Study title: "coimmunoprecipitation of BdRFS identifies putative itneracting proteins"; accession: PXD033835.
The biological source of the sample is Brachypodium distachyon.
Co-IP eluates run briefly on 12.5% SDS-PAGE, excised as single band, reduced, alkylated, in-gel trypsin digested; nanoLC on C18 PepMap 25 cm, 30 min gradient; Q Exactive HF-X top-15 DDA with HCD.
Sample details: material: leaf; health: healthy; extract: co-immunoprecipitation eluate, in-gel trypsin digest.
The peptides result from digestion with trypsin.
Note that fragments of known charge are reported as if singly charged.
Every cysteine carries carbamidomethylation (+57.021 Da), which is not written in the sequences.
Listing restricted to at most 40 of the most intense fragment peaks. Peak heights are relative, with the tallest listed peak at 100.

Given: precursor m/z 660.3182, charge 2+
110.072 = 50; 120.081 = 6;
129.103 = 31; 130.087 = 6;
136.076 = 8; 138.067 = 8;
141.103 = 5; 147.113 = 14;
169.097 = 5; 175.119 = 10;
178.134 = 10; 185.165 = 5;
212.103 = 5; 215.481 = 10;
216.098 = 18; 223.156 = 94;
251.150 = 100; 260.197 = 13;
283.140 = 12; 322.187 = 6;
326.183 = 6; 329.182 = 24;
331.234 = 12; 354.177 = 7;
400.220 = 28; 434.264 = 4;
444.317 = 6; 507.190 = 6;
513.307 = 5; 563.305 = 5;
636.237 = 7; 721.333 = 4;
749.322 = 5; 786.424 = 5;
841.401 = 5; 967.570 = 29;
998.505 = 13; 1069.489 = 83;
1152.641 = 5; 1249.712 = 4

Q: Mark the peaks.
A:
147.113,y_1 +K
434.264,y_4 +LSS
563.305,y_5 +E
841.401,y_7 +YD
1069.489,y_9 +PM
251.150,b_2 +HL
129.103,y_1-H2O
130.087,y_1-NH3
223.156,a_2
507.190,internal PMYD
636.237,internal PMYDE
749.322,internal PMYDEL
110.072,imm(H)
136.076,imm(Y)

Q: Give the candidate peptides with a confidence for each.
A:
  HLPMYDELSSK (0.99)

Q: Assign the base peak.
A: Identity of m/z 251.150: b_2 - the first 2 residues (HL), charge 1+.

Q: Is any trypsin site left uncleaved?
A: No missed cleavages.

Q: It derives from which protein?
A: Adenosine kinase (LOC100838929, I1IBR3), residues 47 to 57.